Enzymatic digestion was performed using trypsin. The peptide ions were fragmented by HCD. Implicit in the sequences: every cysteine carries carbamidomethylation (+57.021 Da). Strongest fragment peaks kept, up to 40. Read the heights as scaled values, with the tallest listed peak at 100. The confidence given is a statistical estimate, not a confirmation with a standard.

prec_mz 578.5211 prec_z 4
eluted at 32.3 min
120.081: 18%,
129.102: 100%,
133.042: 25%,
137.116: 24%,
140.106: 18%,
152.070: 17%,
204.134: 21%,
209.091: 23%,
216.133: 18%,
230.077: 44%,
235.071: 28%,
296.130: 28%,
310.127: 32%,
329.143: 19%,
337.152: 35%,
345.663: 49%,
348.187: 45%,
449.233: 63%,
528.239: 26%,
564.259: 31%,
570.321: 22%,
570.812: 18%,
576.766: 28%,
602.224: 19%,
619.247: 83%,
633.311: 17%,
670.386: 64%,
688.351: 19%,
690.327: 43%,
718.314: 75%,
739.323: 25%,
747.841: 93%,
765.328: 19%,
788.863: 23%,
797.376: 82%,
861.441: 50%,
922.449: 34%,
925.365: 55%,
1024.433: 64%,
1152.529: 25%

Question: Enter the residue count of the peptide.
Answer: Residues: 21.

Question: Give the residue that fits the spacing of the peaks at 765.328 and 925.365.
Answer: Between the peaks lies a gap of 160.037, matching cysteine (C) with carbamidomethylation, for which the residue mass is 160.031.

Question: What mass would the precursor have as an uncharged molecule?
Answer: 2310.055 Da, where the mass equals 4 times (m/z − 1.00728).

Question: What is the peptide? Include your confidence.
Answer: SKENCVVDNIKVCSNDTGSGK
Est. probability: 99%
Runners-up: -

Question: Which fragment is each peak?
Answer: 129.10 is y1-H2O+, 133.04 is imm(C(cam)), 204.13 is y2+, 216.13 is b2+, 230.08 is int(DN), 310.13 is b5++, 329.14 is int(VDN), 348.19 is y4+, 449.23 is y5+, 564.26 is y6+, 576.77 is y11++, 602.22 is b5-NH3+, 619.25 is b5+, 633.31 is y12++, 690.33 is y13++, 718.31 is b6+, 739.32 is y14-NH3++, 747.84 is y14++, 765.33 is y8+, 788.86 is y15-NH3++, 797.38 is y15++, 925.37 is y9+, 1024.43 is y10+, 1152.53 is y11+